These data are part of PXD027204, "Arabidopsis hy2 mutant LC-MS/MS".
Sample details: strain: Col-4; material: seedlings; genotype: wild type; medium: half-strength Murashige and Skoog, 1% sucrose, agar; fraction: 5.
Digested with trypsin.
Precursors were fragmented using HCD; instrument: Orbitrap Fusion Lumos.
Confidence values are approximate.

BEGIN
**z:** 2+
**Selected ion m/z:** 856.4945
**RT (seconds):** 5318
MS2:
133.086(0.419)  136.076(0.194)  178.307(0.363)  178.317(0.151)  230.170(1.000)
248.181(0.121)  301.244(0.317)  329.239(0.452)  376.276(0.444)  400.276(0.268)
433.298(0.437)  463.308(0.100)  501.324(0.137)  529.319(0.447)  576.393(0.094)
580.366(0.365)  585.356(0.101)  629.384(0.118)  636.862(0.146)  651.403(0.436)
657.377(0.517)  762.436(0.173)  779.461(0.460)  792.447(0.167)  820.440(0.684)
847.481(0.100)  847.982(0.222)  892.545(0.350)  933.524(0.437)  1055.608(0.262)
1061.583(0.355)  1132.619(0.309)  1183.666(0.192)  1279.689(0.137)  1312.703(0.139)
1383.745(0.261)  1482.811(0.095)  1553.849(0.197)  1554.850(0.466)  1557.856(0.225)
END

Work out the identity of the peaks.
376.276  y1 +K(tmt)
433.298  y2 +G
580.366  y3 +F
651.403  y4 +A
779.461  y5 +Q
892.545  y6 +I
1055.608  y7 +Y
1183.666  y8 +Q
1312.703  y9 +E
1383.745  y10 +A
329.239  b1 +(tmt)-V
400.276  b2 +A
529.319  b3 +E
657.377  b4 +Q
820.440  b5 +Y
933.524  b6 +I
1061.583  b7 +Q
1132.619  b8 +A
1279.689  b9 +F
762.436  y5-NH3
301.244  a1
501.324  a3
629.384  a4
792.447  a5
847.481  prec-H2O²⁺
847.982  prec-NH3²⁺
136.076  imm(Y)
230.170  cleaved tag

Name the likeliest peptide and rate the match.
(tmt)-VAEQYIQAFGK(tmt)
Confidence: 99%

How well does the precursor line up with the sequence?
The error is +2.0 ppm relative to the theoretical m/z of 856.4928.

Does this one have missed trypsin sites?
None.